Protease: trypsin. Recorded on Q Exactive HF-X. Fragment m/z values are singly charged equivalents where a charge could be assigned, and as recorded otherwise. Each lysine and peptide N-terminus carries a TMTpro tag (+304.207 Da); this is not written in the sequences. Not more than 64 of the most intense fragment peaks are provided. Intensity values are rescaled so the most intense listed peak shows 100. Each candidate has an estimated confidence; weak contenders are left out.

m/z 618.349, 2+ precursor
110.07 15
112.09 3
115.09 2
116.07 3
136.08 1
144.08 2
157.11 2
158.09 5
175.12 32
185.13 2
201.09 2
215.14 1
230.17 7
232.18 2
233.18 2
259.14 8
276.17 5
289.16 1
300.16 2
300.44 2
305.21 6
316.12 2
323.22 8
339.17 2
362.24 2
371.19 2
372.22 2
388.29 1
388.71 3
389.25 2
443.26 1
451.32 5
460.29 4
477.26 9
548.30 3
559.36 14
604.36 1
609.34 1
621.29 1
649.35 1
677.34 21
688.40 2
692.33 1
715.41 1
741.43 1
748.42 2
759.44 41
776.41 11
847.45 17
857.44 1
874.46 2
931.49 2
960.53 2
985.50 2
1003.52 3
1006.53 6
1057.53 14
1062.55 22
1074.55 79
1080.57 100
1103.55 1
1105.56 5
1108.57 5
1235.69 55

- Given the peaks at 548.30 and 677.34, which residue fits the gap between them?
  Subtraction gives 129.04, which matches the residue mass of glutamate (E) (129.04).

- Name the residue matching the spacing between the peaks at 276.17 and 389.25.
  That is a gap of 113.08, so it matches leucine or isoleucine (L/I) (residue mass 113.08).

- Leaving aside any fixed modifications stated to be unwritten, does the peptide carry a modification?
  No modification to report.

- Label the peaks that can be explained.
  y1 = 175.12 | y2 = 276.17 | y3 = 389.25 | y4 = 460.29 | y5 = 559.36 | y6 = 688.40 | y7 = 759.44 | y8 = 874.46 | b1 = 362.24 | b2 = 477.26 | b3 = 548.30 | b4 = 677.34 | b5 = 776.41 | b6 = 847.45 | b7 = 960.53 | y1-H2O = 157.11 | y1-NH3 = 158.09 | y2-NH3 = 259.14 | y3-NH3 = 372.22 | y4-NH3 = 443.26 | y7-H2O = 741.43 | y8-NH3 = 857.44 | a4 = 649.35 | a5 = 748.42 | precursor-H2O++ = 609.34 | precursor = 1235.69 | int. AEV = 300.16 | int. DAE = 316.12 | int. AEVA = 371.19 | imm R-NH3 = 112.09 | tag ion = 305.21

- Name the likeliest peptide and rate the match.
  * GDAEVAITR (confidence 99%)

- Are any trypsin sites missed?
  Count: 0.

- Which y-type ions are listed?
  y1, y2, y3, y4, y5, y6, y7 and y8.